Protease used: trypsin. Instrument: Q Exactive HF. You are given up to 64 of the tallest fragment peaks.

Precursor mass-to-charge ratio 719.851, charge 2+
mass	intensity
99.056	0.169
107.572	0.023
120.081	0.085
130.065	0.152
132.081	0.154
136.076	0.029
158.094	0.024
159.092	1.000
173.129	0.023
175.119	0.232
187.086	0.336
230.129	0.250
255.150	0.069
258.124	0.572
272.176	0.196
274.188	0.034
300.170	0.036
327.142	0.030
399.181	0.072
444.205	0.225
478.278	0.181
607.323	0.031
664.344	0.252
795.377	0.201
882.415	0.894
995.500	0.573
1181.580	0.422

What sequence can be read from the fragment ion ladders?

The 2+ precursor ion, m/z 719.851, has neutral mass 1437.687 Da.

The y series goes from the C-terminus, and its starting value is water plus a proton (19.018):
y1 175.119: +156.101 = R
y2 274.188: +99.069 = V
y4 478.278: +204.090 = a gap that could be F + G
y5 607.323: +129.045 = E
y6 664.344: +57.021 = G
y7 795.377: +131.033 = M
y8 882.415: +87.038 = S
y9 995.500: +113.085 = L/I
y10 1181.580: +186.080 = W
Delta mass, final y ion to intact peptide (MH+): 257.11 = a gap that could be A + W, or E + Q

From a start of one proton (1.007), the b ions read from the N-terminal end:
b2 258.124: +257.117 = a gap that could be A + W, or E + Q
b3 444.205: +186.081 = W

These steps get as far as <gap 257.117>WLSMGE<gap 204.090>VR, leaving the gaps open. Mass does not tell L from I, so L stands for either.

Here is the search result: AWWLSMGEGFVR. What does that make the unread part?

Gap 257.117 -> AW (257.116)
Gap 204.090 -> GF (204.090)
Calculated mass 1437.686 Da; observed 1437.687 Da.

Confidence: high
Explained peaks:
120.08: Imm-F
158.09: y1-NH3
159.09: Imm-W
175.12: y1
230.13: a2
258.12: b2
272.18: internal WL-CO
274.19: y2
300.17: internal WL
444.21: b3
478.28: y4
607.32: y5
664.34: y6
795.38: y7
882.42: y8
995.50: y9
1181.58: y10